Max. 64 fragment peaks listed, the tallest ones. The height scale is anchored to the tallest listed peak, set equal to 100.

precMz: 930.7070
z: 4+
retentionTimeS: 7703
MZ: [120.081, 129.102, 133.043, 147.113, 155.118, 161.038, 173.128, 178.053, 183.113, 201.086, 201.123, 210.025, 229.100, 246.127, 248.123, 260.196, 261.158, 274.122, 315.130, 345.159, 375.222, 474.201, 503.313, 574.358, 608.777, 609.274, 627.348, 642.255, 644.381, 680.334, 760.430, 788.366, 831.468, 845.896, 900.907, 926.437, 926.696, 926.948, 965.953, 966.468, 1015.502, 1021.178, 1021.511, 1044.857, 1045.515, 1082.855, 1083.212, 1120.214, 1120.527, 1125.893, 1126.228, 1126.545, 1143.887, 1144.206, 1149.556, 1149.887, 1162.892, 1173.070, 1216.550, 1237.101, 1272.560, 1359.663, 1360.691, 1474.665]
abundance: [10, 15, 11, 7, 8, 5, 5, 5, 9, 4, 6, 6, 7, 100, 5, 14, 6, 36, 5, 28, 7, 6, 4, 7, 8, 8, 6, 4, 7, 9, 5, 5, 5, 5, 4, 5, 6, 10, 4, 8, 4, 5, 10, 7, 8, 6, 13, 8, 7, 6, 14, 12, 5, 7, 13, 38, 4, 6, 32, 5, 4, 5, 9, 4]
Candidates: {"C(+57.02)LAENAGDVAFVKDVTVLQNTDGNNNEAWAKDLK": "99%"}
Modifications: carbamidomethylation on C1
Monoisotopic mass: 3718.7897 Da
Error: +2.5 ppm
Explained intensity: 68%
Organism: Homo sapiens
Fragment matches: 120.08 (immonium F), 129.10 (y(1)-H2O), 133.04 (a(1)), 147.11 (y(1)), 173.13 (VT-CO internal), 183.11 (VT-H2O internal), 201.09 (AE internal), 201.12 (VT internal), 246.13 (a(2)), 260.20 (y(2)), 274.12 (b(2)), 315.13 (AEN internal), 345.16 (b(3)), 375.22 (y(3)), 474.20 (b(4)), 503.31 (y(4)), 574.36 (y(5)), 642.26 (b(6)-NH3), 680.33 (y(12)^2+), 760.43 (y(6)), 788.37 (y(14)^2+), 831.47 (y(7)), 845.90 (b(16)^2+), 900.91 (y(16)-NH3^2+), 926.44 (precursor-NH3^4+), 965.95 (y(17)^2+), 1015.50 (y(18)^2+), 1021.18 (y(28)^3+), 1021.51 (y(28)^3+ 13C), 1044.86 (y(29)^3+), 1082.86 (y(30)^3+), 1125.89 (y(31)^3+), 1126.23 (y(31)^3+ 13C), 1149.56 (y(32)^3+), 1149.89 (y(32)^3+ 13C), 1173.07 (y(21)^2+), 1237.10 (y(22)^2+), 1359.66 (y(12)), 1474.67 (y(13))

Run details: Organism of origin: Homo sapiens. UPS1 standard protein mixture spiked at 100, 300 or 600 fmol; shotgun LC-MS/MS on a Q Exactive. Conditions of this sample: material: UPS1 protein standard spike-in; dose: 600 fmol UPS1; method: Q Exactive shotgun LC-MS/MS. The protease used was trypsin. The fragmentation method was HCD.